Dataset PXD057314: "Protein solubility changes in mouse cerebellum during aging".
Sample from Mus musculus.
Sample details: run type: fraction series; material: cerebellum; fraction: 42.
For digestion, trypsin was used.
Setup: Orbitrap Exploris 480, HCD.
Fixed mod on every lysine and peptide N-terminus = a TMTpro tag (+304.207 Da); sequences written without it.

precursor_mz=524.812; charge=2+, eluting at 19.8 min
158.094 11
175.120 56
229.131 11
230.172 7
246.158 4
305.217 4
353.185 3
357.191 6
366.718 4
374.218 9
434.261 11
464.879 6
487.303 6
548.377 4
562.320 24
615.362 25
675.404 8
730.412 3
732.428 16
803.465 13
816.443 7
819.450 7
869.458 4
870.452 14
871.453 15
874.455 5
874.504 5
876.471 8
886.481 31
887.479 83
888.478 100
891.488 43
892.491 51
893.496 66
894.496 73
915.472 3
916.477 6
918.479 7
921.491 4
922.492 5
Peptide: EQIGAAR
Probability: 99%
Mods: only the fixed ones
Bonds covered: 6 of 6
Taxon: Mus musculus
Measured neutral mass: 1047.609 Da
Order not shown by the fragments: none
Fragment annotation: [(158.094, "y1-17"), (175.120, "y1"), (229.131, "y2-17"), (246.158, "y2"), (305.217, "intact tag"), (357.191, "y4-17"), (374.218, "y4"), (434.261, "b1"), (487.303, "y5"), (562.320, "b2"), (615.362, "y6"), (675.404, "b3"), (732.428, "b4"), (803.465, "b5"), (874.504, "b6")]